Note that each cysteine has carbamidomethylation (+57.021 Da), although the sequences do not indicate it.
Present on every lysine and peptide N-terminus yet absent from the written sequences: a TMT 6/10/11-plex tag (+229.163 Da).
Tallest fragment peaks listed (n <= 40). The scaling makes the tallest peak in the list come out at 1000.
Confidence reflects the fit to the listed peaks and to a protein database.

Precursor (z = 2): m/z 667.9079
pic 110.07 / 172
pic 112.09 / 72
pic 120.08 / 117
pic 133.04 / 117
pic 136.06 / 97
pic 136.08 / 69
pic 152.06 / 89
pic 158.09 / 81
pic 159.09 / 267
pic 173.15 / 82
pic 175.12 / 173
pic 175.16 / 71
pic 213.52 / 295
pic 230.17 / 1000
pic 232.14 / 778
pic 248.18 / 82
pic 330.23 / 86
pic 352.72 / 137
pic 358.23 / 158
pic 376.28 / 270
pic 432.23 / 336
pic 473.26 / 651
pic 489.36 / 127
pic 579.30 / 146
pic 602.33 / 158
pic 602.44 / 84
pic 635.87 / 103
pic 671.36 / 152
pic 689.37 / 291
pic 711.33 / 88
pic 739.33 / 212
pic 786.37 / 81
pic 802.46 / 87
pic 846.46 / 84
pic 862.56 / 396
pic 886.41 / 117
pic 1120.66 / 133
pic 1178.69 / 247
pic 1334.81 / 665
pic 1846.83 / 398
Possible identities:
- QDPYLLK, 0.99
Modifications: only the fixed ones
Error: +0.1 ppm
Bond coverage: 5 of 6
Stretches of unproven order: P3-Y4
Annotated peaks: 230.17 is whole tag; 1334.81 is p; 473.26 is b(2); 862.56 is y(5); 376.28 is y(1); 358.23 is b(1); 489.36 is y(2); 330.23 is a(1); 602.44 is y(3); 846.46 is b(5); 136.08 is immonium Y

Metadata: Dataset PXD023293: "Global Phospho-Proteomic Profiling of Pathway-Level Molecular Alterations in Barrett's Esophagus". This sample is of Homo sapiens origin. The digestion used trypsin. The peptides were measured on Q Exactive HF-X. The peak lists were processed by MaxQuant, which moves fragments of known charge to their 1+ m/z.